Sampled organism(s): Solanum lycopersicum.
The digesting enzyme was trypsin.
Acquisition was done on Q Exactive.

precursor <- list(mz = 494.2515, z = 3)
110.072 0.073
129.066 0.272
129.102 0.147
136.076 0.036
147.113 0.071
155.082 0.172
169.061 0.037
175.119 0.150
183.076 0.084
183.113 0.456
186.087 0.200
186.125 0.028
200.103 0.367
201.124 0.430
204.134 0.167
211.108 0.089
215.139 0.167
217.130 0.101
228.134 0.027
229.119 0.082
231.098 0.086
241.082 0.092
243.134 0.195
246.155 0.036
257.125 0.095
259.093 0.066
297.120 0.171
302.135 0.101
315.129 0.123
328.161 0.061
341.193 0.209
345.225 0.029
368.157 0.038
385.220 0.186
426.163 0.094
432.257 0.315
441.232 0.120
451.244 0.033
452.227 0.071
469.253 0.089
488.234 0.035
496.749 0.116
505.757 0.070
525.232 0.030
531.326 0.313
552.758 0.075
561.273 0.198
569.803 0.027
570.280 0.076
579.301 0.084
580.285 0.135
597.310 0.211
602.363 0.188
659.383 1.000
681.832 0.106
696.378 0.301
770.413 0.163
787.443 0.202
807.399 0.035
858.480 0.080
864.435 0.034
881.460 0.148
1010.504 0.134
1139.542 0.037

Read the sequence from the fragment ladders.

Precursor m/z 494.2515, charge 3+, neutral mass 1479.733 Da.

For the y series, read from the C-terminus and start from water plus a proton (19.018):
y1 147.113: +128.095 = K
y2 204.134: +57.021 = G
y3 341.193: +137.059 = H
y4 469.253: +128.060 = Q
y5 597.310: +128.057 = Q
y6 696.378: +99.068 = V
y8 881.460: +185.082 = a gap that fits A + N, or G + Q (order open)
y9 1010.504: +129.044 = E
y10 1139.542: +129.038 = E
Going from the last y ion to the whole peptide (MH+): 341.20 = a gap that this step does not resolve

Sequence with mass gaps: [341.20]EE[185.082]VQQHGK.

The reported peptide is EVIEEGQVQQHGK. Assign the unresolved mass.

The gap of 341.20 is EVI, calculated 341.195.
The gap of 185.082 is GQ, calculated 185.080.
Total: 1479.732 Da calculated, 1479.733 Da from the precursor.

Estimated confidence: 99%
Marked peaks:
- 110.072: imm(H)
- 129.102: y1-H2O
- 147.113: y1
- 186.125: y2-H2O
- 201.124: a2
- 204.134: y2
- 211.108: b2-H2O
- 229.119: b2
- 297.120: int EGQ-H2O
- 315.129: int EGQ
- 341.193: y3
- 441.232: y8++
- 451.244: y4-H2O
- 452.227: y4-NH3
- 469.253: y4
- 496.749: y9-H2O++
- 505.757: y9++
- 561.273: y10-H2O++
- 570.280: y10++
- 580.285: y5-NH3
- 597.310: y5
- 696.378: y6
- 864.435: y8-NH3
- 881.460: y8
- 1010.504: y9
- 1139.542: y10
Likely also present: GAAQGAVSVAR, charge 2, m/z 493.77; its peaks: b2 129.066, y1 175.119, b3 200.103, y2 246.155, b4 328.161, y3 345.225, y4 432.257, y5 531.326, y6 602.363, y7 659.383, y8 787.443, y9 858.480